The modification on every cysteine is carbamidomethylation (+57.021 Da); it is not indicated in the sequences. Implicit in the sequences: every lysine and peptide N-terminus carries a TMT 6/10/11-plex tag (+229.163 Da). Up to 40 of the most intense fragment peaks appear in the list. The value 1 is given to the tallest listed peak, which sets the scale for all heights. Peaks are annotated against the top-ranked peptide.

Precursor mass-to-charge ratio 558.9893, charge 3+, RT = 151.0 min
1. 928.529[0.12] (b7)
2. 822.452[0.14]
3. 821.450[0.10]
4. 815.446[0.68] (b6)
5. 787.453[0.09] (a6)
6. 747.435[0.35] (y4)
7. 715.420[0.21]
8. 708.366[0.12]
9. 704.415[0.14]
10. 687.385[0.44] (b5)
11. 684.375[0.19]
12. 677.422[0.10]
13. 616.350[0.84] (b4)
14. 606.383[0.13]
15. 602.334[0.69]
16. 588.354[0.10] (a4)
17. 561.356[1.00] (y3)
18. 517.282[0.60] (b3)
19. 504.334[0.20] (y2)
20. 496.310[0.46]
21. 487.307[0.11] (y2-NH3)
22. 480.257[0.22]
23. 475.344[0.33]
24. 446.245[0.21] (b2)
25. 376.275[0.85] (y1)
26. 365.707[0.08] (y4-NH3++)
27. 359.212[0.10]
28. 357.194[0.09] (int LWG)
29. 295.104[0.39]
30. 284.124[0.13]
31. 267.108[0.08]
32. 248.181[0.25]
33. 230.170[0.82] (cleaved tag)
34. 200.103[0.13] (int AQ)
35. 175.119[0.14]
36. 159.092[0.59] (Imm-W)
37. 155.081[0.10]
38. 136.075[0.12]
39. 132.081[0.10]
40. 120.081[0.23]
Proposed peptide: SEAVAQLWGQK, very high
Mods: only the fixed ones | Monoisotopic mass: 1673.9507 Da | Mass error: -2.7 ppm | Explained intensity: 62% | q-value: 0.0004 | Observed mass: 1673.946 Da | Residues the ladder does not order: S1-E2

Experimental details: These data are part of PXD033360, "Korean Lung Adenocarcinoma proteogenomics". Sample organism: Homo sapiens. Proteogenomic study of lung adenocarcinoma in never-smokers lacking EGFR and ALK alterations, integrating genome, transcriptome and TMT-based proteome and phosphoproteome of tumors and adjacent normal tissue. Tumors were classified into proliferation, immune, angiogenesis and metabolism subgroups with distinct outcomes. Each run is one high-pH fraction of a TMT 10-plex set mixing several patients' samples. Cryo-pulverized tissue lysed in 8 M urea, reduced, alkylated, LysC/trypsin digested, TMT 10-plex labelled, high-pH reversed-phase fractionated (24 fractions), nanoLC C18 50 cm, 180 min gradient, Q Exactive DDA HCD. Recorded for this sample: material: lung tissue; clinical group: never-smoker lung adenocarcinoma without EGFR or ALK alteration; extract: tryptic peptides, high-pH reversed-phase fraction, global proteome; fraction: 16. The sample was digested using trypsin. Mass spectrometer: Q Exactive. Fragmentation method: HCD.